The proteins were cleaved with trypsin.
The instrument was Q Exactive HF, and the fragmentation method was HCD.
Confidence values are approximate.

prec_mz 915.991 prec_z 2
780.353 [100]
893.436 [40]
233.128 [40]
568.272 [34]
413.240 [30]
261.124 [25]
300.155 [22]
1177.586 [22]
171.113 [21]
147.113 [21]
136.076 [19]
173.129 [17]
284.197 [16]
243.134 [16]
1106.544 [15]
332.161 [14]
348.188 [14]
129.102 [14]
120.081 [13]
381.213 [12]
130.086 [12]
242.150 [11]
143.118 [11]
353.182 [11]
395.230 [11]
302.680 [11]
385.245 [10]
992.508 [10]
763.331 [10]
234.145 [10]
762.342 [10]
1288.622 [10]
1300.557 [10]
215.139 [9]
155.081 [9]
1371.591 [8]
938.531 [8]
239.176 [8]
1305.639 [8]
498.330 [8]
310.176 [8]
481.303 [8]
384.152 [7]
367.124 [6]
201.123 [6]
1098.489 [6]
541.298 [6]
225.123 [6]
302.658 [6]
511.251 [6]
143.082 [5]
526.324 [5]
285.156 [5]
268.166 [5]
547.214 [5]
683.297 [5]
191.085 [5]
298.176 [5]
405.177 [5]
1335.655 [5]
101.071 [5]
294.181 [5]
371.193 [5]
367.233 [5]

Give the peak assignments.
{"101.07": "Imm-Q", "129.10": "y1-H2O", "130.09": "y1-NH3", "136.08": "Imm-Y", "143.12": "a2", "147.11": "y1", "171.11": "b2", "215.14": "internal LE-CO", "225.12": "internal LE-H2O", "234.15": "y2", "242.15": "internal LQ", "243.13": "internal LE", "284.20": "b3", "285.16": "internal ANV", "300.16": "internal GLE", "348.19": "y3", "353.18": "internal ELQ-H2O", "371.19": "internal ELQ", "385.25": "a4", "395.23": "b4-H2O", "413.24": "b4", "498.33": "a5", "511.25": "y4", "526.32": "b5", "547.21": "internal PDGYN", "568.27": "y5", "683.30": "y6", "762.34": "y7-H2O", "763.33": "y7-NH3", "780.35": "y7", "893.44": "y8", "938.53": "b9", "992.51": "y9", "1106.54": "y10", "1177.59": "y11", "1288.62": "y12-NH3", "1305.64": "y12"}

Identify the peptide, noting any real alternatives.
LGLELQANVLPDGYNSK
Estimated probability: 0.99

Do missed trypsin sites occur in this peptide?
Missed sites: 0.

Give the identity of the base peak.
mz=780.353; ion=y7; description=the last 7 residues (PDGYNSK), charge 1+